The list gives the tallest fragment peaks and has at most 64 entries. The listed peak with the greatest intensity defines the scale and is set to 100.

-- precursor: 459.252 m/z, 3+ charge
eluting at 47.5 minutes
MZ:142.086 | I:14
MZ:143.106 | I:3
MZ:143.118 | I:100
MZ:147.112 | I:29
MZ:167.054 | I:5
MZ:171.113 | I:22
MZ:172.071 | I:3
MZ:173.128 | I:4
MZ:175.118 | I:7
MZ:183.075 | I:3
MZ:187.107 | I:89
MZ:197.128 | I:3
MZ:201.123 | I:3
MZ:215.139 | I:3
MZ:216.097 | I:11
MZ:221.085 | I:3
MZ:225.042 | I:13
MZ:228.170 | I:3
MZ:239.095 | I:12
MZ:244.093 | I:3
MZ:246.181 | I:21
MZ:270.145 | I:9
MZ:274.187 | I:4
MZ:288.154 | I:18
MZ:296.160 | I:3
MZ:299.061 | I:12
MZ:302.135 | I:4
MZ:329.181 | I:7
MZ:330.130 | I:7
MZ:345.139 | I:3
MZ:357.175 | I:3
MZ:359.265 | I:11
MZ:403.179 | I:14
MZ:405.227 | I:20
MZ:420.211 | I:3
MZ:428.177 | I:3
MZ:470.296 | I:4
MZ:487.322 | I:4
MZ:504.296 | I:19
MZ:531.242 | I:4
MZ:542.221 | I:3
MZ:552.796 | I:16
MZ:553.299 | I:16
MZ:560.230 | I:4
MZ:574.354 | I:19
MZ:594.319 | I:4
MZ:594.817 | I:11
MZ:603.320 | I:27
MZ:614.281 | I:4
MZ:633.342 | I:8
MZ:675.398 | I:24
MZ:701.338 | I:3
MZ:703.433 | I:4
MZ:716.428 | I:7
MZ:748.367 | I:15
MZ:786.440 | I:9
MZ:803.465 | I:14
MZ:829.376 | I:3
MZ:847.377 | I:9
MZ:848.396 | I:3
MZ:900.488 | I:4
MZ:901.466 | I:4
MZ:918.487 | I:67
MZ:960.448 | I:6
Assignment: AVTK(cm)DQTSQIVK, likely, 75%
Neutral mass: 1374.734 Da
Identified fragments: y1+ +K 147.112, y2+ +V 246.181, y3+ +I 359.265, y4+ +Q 487.322, y5+ +S 574.354, y6+ +T 675.398, y7+ +Q 803.465, y8+ +D 918.487, y9++ +K(cm) 552.796, y10++ +T 603.320, b2+ +AV 171.113, b6+ 701.338, y2-H2O+ 228.170, y4-NH3+ 470.296, y7-NH3+ 786.440, y8-NH3+ 901.466, y10-H2O++ 594.319, a2+ 143.118, internal VT-CO 173.128, internal VT 201.123, internal SQ 216.097, internal DQ 244.093, internal TK(cm)-H2O 270.145, internal TK(cm) 288.154, internal K(cm)D 302.135, internal SQI 329.181, internal DQT 345.139, internal TK(cm)D 403.179, internal TK(cm)DQ 531.242, y9++ M+1 553.299

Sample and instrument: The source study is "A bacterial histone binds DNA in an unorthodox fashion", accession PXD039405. Sample conditions: organism: Bdellovibrio bacteriovorus; material: cells; extract: whole cell extract; method: Q Exactive, HCD, 120 min gradient. Protease used: trypsin. Fragmentation | HCD.